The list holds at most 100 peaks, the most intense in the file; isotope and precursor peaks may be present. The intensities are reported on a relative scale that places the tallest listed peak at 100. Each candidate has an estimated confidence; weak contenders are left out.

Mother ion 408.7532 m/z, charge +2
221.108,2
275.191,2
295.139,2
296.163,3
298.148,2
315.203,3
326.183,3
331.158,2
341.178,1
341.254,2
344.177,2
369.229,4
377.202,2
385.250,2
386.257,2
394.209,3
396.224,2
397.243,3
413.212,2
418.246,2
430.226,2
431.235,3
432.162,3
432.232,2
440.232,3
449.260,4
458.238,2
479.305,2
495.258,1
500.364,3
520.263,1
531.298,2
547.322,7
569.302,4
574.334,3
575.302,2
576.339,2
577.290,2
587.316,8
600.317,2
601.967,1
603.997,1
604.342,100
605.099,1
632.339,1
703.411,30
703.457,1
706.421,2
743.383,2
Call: IVGVSSVR (prob. 85%); else none of these (prob. 15%)
Modified residues: none
Theoretical neutral mass: 815.4865 Da
Mass error: +6.5 ppm
Intensity explained: 60%
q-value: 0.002
Protein's organism: Brucella abortus
Observed mass: 815.492 Da
Labelled peaks: {"547.322": "y5", "604.342": "y6 +G", "703.411": "y7 +V", "587.316": "y6-NH3", "331.158": "int. GVSS"}

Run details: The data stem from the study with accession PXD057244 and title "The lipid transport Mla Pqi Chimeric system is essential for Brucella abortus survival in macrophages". The biological material was derived from Brucella abortus. Conditions of this sample: material: cell lysate; extract: Strep-tag affinity pull-down of MpcA (MagStrep XT beads). The protein sample was treated with trypsin for digestion. Run on timsTOF Pro.